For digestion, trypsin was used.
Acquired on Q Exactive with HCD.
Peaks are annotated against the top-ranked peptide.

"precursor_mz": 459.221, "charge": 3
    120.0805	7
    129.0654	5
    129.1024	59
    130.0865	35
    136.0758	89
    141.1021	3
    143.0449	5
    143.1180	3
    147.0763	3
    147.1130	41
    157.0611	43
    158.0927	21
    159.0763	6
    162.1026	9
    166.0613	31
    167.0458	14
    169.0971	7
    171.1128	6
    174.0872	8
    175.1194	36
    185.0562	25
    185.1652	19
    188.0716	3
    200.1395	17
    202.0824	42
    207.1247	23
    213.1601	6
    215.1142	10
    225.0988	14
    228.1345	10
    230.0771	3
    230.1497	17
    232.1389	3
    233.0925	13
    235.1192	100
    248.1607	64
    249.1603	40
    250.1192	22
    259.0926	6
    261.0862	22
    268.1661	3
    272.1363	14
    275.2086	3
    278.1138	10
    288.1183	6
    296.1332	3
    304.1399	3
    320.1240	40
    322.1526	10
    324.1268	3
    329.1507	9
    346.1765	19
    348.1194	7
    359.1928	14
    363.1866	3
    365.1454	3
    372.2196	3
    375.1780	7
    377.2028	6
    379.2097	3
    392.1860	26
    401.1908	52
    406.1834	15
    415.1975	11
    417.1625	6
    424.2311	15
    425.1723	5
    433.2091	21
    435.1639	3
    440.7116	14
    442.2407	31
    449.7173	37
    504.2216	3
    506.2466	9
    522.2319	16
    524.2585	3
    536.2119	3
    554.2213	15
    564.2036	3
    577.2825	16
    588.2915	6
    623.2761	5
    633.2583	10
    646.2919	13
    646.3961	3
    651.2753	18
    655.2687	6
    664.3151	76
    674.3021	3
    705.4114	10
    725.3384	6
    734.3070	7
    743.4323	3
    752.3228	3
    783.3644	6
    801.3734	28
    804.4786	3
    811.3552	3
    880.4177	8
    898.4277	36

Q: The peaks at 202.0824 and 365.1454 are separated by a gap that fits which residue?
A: Observed difference: 163.0630. Matching residue: tyrosine (Y). Residue mass: 163.0633.

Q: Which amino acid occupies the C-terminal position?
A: That is lysine (K).

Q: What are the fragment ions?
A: y1-H2O 129.1024; y1-NH3 130.0865; immonium Y 136.0758; y1 147.1130; internal SA 159.0763; a2 174.0872; b2-NH3 185.0562; b2 202.0824; internal PH-CO 207.1247; internal HS 225.0988; y2-H2O 230.1497; internal PH 235.1192; y2 248.1607; internal NY-CO 250.1192; internal EE 259.0926; internal NY 278.1138; internal SAE 288.1183; internal HSA 296.1332; internal PHS-H2O 304.1399; internal PHS 322.1526; b3-NH3 348.1194; y3-H2O 359.1928; b3 365.1454; y3 377.2028; y7-H2O^2 392.1860; y7^2 401.1908; internal SAEE 417.1625; y8-H2O^2 440.7116; y8^2 449.7173; y4 506.2466; internal PHSAE 522.2319; y5 577.2825; internal PHSAEE 651.2753; y6 664.3151; y7-H2O 783.3644; y7 801.3734; y8-H2O 880.4177; y8 898.4277

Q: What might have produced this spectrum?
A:
1. SNYIPHSAEETK (99%)